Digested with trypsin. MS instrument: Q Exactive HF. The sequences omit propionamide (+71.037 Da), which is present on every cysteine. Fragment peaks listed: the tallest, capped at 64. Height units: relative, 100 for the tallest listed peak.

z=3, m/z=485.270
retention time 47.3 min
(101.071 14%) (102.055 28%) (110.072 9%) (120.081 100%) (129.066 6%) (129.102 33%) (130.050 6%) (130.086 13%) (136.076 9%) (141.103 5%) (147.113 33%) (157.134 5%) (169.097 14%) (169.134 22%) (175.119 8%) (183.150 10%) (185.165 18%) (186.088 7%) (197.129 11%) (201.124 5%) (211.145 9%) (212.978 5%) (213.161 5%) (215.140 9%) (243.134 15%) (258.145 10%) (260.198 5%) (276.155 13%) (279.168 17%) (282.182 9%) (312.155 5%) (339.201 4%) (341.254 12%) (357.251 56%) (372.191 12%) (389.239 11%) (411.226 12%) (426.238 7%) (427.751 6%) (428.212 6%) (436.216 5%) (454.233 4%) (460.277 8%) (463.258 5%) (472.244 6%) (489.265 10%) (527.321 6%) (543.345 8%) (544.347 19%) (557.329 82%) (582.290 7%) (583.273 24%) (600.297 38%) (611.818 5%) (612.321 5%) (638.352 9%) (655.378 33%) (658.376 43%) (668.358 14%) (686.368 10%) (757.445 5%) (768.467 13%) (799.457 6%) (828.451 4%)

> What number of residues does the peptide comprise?
Residues: 13.

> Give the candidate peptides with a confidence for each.
KDLDQPVDSVPLK
Est. probability: 0.99

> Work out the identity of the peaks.
357.251 = y3 | 658.376 = y6 | 600.297 = b5 | 129.102 = y1-H2O | 147.113 = y1 | 583.273 = b5-NH3 | 101.071 = Q immonium | 130.086 = y1-NH3 | 543.345 = y5 | 582.290 = b5-H2O | 472.244 = b4 | 427.751 = y8 2+ | 312.155 = int PVD | 757.445 = y7 | 260.198 = y2 | 339.201 = b3-H2O | 454.233 = b4-H2O
Probable co-eluting peptide: KVIEGQLEPALEK/3 at m/z 485.28, with 276.155 = y2 | 341.254 = b3 | 389.239 = y3 | 460.277 = y4 | 527.321 = b5 | 557.329 = y5 | 655.378 = b6 | 686.368 = y6 | 799.457 = y7